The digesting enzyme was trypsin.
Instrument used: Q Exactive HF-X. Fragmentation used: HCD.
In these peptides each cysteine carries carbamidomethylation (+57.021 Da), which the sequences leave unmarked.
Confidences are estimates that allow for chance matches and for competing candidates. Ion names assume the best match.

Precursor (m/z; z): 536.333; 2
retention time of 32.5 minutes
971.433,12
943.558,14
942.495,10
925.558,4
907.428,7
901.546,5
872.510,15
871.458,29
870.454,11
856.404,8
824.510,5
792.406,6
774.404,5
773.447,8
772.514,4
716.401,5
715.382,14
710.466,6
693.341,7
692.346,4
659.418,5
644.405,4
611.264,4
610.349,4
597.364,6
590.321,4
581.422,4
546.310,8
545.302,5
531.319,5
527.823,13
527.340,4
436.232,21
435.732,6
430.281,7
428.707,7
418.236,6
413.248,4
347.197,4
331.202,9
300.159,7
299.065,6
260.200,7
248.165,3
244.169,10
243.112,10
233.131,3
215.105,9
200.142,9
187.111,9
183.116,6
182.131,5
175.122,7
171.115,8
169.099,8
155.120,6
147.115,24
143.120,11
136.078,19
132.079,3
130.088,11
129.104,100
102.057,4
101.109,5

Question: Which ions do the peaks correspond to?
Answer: 147.115 -> y_1, 347.197 -> y_3, 418.236 -> y_4, 531.319 -> y_5, 644.405 -> y_6, 773.447 -> y_7, 872.510 -> y_8, 943.558 -> y_9, 200.142 -> b_2, 925.558 -> b_9, 129.104 -> y_1-H2O, 130.088 -> y_1-NH3, 182.131 -> b_2-H2O, 183.116 -> b_2-NH3, 101.109 -> a_1, 527.823 -> p-NH3(2+), 102.057 -> imm(E)

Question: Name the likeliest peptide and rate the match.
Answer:
* KAVEIIAAEK [secure]

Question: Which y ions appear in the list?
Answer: y1, y3, y4, y5, y6, y7, y8 and y9.

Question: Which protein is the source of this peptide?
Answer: cysteine desulfurase (RAK27_16445, A0AAW9K7R8, Carnobacterium maltaromaticum), residues 248 to 257.